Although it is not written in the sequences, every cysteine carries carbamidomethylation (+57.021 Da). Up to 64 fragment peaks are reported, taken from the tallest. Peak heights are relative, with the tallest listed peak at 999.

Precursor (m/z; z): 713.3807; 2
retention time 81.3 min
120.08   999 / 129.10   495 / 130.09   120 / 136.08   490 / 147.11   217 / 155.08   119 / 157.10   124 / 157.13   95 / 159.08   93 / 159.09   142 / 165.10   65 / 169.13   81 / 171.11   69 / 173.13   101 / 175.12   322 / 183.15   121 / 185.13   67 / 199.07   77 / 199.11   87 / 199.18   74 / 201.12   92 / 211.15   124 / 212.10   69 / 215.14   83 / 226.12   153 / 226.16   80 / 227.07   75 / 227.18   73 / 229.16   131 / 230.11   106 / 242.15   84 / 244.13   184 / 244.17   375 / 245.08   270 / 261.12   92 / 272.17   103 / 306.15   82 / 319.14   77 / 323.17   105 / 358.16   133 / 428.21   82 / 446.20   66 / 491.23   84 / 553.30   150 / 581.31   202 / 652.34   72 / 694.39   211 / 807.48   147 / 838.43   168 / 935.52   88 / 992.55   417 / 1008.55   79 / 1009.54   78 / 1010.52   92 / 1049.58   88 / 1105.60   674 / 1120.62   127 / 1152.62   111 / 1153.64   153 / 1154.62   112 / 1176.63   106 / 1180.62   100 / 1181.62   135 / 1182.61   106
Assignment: TGFQGQLISTFAR - low / TGFQGQIISTFAR - low
Leucine and isoleucine cannot be told apart here.
Fragment annotation (top candidate):
| m/z | ion |
|---|---|
| 120.08 | imm(F) |
| 992.55 | y9 |
| 175.12 | y1 |
| 694.39 | y6 |
| 581.31 | y5 |
| 807.48 | y7 |
| 1181.62 | b11 M+1 |
| 1120.62 | y10 |
| 1180.62 | b11 |
| 159.08 | b2 |
| 935.52 | y8 |
| 491.23 | b5 |
| 306.15 | b3 |

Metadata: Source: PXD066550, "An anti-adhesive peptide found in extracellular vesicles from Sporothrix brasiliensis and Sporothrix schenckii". The sample under study is from Sporothrix sp. Proteolysis was carried out with trypsin. Fragmentation was carried out by HCD, with Orbitrap Exploris 480 as the instrument.